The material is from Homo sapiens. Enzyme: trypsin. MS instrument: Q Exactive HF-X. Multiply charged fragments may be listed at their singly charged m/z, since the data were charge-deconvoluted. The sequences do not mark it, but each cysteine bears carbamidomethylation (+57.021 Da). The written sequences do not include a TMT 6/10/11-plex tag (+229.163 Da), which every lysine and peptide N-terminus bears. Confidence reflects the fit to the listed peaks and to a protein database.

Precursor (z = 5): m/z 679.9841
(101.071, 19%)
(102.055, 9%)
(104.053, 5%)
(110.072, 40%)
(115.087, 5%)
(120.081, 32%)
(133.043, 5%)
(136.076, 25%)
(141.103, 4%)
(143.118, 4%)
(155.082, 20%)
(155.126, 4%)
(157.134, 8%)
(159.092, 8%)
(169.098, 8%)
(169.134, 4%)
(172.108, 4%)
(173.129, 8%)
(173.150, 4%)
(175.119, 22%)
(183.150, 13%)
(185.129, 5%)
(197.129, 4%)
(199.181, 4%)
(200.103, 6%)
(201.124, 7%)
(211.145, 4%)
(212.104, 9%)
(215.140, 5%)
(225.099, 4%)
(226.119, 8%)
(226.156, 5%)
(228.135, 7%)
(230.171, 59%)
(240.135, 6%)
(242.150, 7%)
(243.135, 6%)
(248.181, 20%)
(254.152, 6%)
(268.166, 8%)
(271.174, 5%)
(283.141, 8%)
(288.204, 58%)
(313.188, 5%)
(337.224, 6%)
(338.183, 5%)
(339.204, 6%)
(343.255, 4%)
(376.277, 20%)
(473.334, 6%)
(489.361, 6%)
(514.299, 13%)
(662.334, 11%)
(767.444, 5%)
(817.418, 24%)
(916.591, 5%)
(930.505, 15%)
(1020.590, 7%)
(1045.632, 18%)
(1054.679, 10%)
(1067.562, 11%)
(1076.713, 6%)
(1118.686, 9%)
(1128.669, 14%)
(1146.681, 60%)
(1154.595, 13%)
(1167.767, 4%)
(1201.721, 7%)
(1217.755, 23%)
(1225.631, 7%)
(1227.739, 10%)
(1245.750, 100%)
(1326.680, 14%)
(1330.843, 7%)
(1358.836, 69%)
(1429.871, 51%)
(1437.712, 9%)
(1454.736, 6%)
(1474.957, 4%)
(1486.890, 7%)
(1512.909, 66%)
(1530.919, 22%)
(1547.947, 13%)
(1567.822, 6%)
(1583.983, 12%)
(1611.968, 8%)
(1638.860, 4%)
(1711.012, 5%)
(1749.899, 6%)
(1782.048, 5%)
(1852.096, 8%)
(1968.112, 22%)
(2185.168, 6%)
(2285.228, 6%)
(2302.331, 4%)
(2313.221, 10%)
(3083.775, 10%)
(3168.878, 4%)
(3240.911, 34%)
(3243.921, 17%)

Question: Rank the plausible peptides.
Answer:
1. LSKEETVLATVQALQTASHLSQQADLR, 99%

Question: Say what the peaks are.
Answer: 101.071 -> immonium Q, 102.055 -> immonium E, 110.072 -> immonium H, 157.134 -> int. LA-CO, 172.108 -> int. QA-CO, 173.129 -> int. TV-CO, 175.119 -> y_1, 185.129 -> int. LA, 200.103 -> int. QA, 201.124 -> int. TV, 225.099 -> int. SH, 228.135 -> int. VQ, 230.171 -> intact tag, 242.150 -> int. LQ, 271.174 -> y_2-NH3, 288.204 -> y_2, 313.188 -> int. QAL, 338.183 -> int. SHL, 343.255 -> b_1, 817.418 -> y_7, 916.591 -> b_4, 930.505 -> y_8, 1045.632 -> b_5, 1067.562 -> y_9, 1118.686 -> a_6, 1128.669 -> b_6-H2O, 1146.681 -> b_6, 1154.595 -> y_10, 1217.755 -> a_7, 1225.631 -> y_11, 1227.739 -> b_7-H2O, 1245.750 -> b_7, 1326.680 -> y_12, 1330.843 -> a_8, 1358.836 -> b_8, 1429.871 -> b_9, 1437.712 -> y_13-NH3, 1454.736 -> y_13, 1512.909 -> b_10-H2O, 1530.919 -> b_10, 1567.822 -> y_14, 1611.968 -> b_11-H2O, 1638.860 -> y_15, 1749.899 -> y_16-NH3

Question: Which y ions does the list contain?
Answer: y1, y2, y7, y8, y9, y10, y11, y12, y13, y14 and y15.

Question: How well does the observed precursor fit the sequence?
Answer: Calculated m/z: 679.9838; error: +0.5 ppm.